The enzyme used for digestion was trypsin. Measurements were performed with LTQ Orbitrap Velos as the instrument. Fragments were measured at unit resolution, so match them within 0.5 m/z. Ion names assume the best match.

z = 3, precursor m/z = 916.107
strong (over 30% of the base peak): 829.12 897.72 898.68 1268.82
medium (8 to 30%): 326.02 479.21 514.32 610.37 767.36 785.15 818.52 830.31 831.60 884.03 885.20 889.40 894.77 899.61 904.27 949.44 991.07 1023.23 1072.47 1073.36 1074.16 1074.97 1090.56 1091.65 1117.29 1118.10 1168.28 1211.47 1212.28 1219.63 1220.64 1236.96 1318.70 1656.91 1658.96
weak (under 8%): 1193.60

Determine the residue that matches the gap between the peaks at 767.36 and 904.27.
Gap: 136.91 | Match: histidine (H) | Residue mass: 137.06

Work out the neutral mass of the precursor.
2745.299 Da = 3 × (m/z − 1.00728).

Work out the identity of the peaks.
829.12 y14++, 1268.82 y22++, 884.03 y23+++ or y15-H2O++, 1090.56 b10, 1219.63 y10, 904.27 y7, 1117.29 y19++, 1023.23 y17++, 1211.47 y21++, 1073.36 y18++ or b10-NH3, 949.44 y16++, 1220.64 y10 isotope, 326.02 b3, 1091.65 b10 isotope, 767.36 y6, 1072.47 b10-H2O or b19++, 1656.91 y14, 514.32 b5, 1318.70 y11, 610.37 y10++

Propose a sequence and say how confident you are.
PLDSTSTM(ox)LQPQIVGEEHYETAQR
Estimated confidence: very strong